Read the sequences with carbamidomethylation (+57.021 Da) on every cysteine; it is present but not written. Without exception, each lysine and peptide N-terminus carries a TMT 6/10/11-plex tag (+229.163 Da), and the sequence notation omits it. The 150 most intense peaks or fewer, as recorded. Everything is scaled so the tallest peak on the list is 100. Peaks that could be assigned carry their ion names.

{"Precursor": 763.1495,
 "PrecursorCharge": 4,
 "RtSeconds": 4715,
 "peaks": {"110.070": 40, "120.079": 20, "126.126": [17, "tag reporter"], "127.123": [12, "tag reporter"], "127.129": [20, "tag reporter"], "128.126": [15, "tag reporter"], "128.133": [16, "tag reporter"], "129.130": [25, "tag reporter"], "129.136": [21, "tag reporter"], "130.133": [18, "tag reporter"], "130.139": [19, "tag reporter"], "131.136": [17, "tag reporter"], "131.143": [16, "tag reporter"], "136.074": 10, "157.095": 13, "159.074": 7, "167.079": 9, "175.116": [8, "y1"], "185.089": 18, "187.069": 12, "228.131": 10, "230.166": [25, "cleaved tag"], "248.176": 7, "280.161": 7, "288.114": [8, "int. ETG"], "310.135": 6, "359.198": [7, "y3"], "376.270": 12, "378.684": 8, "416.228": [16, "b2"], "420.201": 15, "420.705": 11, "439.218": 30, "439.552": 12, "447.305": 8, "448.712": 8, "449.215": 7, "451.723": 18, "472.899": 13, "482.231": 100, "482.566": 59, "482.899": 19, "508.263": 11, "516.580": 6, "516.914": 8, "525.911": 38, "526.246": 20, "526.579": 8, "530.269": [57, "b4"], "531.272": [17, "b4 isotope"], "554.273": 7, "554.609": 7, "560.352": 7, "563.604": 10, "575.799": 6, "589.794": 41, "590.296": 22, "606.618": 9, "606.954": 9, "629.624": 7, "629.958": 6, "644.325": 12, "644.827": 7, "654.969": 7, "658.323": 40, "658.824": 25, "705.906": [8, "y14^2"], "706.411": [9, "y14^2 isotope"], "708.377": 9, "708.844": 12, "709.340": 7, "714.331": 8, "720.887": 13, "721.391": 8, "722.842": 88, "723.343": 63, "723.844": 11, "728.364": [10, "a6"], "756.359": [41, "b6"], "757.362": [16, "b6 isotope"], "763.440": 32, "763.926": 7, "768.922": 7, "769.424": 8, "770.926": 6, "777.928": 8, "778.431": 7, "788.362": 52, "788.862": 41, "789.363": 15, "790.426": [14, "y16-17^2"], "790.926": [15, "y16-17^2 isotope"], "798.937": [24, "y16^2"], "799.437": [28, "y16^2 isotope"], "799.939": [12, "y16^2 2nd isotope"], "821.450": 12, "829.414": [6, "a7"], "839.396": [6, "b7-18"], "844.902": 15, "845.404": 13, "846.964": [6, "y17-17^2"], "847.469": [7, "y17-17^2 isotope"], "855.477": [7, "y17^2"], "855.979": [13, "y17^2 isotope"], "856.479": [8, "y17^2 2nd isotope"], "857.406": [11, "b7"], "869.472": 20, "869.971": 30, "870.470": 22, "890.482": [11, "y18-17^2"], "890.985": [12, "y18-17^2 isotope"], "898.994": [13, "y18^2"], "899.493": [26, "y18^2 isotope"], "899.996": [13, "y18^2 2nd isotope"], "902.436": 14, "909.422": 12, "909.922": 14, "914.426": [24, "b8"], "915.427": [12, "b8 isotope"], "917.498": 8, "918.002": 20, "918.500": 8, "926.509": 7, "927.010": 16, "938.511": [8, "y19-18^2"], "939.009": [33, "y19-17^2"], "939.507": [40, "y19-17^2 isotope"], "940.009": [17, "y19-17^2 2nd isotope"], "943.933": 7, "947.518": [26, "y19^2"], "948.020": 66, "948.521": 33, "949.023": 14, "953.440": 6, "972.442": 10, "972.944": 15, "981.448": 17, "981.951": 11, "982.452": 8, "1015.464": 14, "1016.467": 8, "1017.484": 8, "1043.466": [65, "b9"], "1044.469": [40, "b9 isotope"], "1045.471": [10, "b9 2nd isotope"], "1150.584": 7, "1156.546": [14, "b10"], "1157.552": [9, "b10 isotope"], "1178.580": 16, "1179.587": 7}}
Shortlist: {"ADGGPETGELPSIGEATAALALAGRRPSR": "90%"}
Mods: only the fixed ones
Precursor mass error: -15.3 ppm
Intensity explained: 36%
Bonds covered: 13 of 28
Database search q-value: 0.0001
Organism: Mus musculus

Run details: The sample material stems from Mus musculus. Conditions of this sample: run type: fraction series; material: striatum; mixed conditions: vehicle + L-dopa and sitagliptin + L-dopa; fraction: fraction 01. Digestion protease: trypsin. Fragmentation: HCD; instrument: Orbitrap Exploris 240.